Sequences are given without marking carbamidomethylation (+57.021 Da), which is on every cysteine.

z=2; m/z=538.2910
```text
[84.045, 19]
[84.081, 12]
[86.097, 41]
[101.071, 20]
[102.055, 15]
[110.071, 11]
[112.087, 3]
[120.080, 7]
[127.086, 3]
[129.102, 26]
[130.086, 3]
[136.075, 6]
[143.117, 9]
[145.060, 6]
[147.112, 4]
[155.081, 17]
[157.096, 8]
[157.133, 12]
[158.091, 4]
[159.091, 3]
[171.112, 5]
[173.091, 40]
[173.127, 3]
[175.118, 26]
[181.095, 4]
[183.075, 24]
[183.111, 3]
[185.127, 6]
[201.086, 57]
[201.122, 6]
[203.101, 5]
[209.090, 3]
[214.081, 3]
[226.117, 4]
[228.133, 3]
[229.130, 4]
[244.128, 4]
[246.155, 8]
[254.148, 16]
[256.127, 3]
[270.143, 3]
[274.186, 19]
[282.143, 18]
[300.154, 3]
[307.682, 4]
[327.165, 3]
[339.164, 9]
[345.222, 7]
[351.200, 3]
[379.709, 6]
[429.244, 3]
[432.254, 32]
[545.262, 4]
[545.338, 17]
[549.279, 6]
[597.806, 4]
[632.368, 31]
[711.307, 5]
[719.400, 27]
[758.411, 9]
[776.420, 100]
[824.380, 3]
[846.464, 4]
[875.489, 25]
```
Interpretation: EAVGSSLSVAR 0.99
Mods: none
Calculated monoisotopic mass: 1074.5669 Da
Matched intensity: 77%
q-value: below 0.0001
Protein's organism: Phaeodactylum tricornutum
Observed mass: 1074.567 Da
Fragment annotation:
```text
[84.045, 19] <imm E-H2O>
[84.081, 12] <?>
[86.097, 41] <imm L/I>
[101.071, 20] <?>
[102.055, 15] <a(1)>
[110.071, 11] <?>
[112.087, 3] <imm R-NH3>
[120.080, 7] <?>
[127.086, 3] <?>
[129.102, 26] <internal VG-CO>
[130.086, 3] <?>
[136.075, 6] <?>
[143.117, 9] <internal AV-CO>
[145.060, 6] <internal GS>
[147.112, 4] <?>
[155.081, 17] <?>
[157.096, 8] <internal VG>
[157.133, 12] <?>
[158.091, 4] <y(1)-NH3>
[159.091, 3] <?>
[171.112, 5] <internal AV>
[173.091, 40] <a(2)>
[173.127, 3] <internal SL-CO>
[175.118, 26] <y(1)>
[181.095, 4] <?>
[183.075, 24] <b(2)-H2O>
[183.111, 3] <internal SL-H2O>
[185.127, 6] <?>
[201.086, 57] <b(2)>
[201.122, 6] <internal SL>
[203.101, 5] <?>
[209.090, 3] <?>
[214.081, 3] <?>
[226.117, 4] <internal VGS-H2O>
[228.133, 3] <internal AVG>
[229.130, 4] <y(2)-NH3>
[244.128, 4] <internal VGS>
[246.155, 8] <y(2)>
[254.148, 16] <?>
[256.127, 3] <?>
[270.143, 3] <?>
[274.186, 19] <?>
[282.143, 18] <b(3)-H2O>
[300.154, 3] <b(3)>
[307.682, 4] <y(6)-H2O++>
[327.165, 3] <?>
[339.164, 9] <b(4)-H2O>
[345.222, 7] <y(3)>
[351.200, 3] <y(7)-H2O++>
[379.709, 6] <y(8)-H2O++>
[429.244, 3] <y(9)-H2O++>
[432.254, 32] <y(4)>
[545.262, 4] <?>
[545.338, 17] <y(5)>
[549.279, 6] <?>
[597.806, 4] <?>
[632.368, 31] <y(6)>
[711.307, 5] <?>
[719.400, 27] <y(7)>
[758.411, 9] <y(8)-H2O>
[776.420, 100] <y(8)>
[824.380, 3] <?>
[846.464, 4] <?>
[875.489, 25] <y(9)>
```

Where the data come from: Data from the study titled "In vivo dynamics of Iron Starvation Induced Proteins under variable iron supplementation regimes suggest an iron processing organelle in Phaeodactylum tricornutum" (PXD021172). Organism: Phaeodactylum tricornutum. Experimental condition: material: cells. The sample was digested using trypsin. The mass spectrometer used for acquisition was Q Exactive Plus.